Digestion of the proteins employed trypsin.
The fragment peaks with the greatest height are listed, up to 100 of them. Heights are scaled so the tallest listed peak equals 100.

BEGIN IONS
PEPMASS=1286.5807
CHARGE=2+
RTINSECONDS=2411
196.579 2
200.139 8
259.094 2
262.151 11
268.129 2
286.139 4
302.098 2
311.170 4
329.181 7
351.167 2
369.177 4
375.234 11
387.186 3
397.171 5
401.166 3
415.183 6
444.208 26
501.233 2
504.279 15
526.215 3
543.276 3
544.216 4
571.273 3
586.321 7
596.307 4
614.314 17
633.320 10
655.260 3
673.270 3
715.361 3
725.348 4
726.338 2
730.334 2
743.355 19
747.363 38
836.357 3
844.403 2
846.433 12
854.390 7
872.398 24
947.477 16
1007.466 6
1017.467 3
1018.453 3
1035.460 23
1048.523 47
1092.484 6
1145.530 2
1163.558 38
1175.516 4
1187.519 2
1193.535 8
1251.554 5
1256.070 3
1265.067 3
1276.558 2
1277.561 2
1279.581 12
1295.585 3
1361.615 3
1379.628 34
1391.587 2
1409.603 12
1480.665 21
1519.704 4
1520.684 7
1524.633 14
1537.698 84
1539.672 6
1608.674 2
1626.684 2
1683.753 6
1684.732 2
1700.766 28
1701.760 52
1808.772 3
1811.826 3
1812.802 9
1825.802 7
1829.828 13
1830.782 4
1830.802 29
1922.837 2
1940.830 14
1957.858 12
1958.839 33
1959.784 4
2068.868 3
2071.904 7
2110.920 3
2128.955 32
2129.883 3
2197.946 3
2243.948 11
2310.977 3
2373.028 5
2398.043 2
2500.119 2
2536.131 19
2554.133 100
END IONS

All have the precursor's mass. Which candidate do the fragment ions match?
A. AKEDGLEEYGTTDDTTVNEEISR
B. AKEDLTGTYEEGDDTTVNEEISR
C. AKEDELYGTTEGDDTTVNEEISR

The peptide is AKEDGLEEYGTTDDTTVNEEISR (A). Number of matched b and y ions: 34 for A, 23 for B and 23 for C.

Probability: 99%
Interpreted peaks:
200.14	b2
259.09	int(EE)
262.15	y2
286.14	int(DGL)
302.10	int(EDG)
311.17	b3-H2O
329.18	b3
375.23	y3
415.18	int(EDGL)
444.21	b4
501.23	b5
504.28	y4
586.32	a6
596.31	b6-H2O
614.31	b6
633.32	y5
715.36	a7
725.35	b7-H2O
726.34	b7-NH3
730.33	y6-NH3
743.36	b7
747.36	y6
844.40	a8
846.43	y7
854.39	b8-H2O
872.40	b8
947.48	y8
1007.47	a9
1035.46	b9
1048.52	y9
1092.48	b10
1145.53	y10-H2O
1163.56	y10
1175.52	b11-H2O
1193.54	b11
1276.56	b12-H2O
1277.56	precursor-H2O++
1361.62	y12-H2O
1379.63	y12
1391.59	b13-H2O
1409.60	b13
1480.67	y13
1519.70	y14-H2O
1520.68	y14-NH3
1524.63	b14
1537.70	y14
1608.67	b15-NH3
1683.75	y15-NH3
1700.77	y15
1701.76	y15 isotope
1808.77	b17-NH3
1825.80	b17
1922.84	b18-NH3
1940.83	y17-H2O
1958.84	y17
2068.87	b19
2071.90	y18
2110.92	y19-H2O
2128.96	y19
2197.95	b20
2243.95	y20
2373.03	y21
2398.04	b22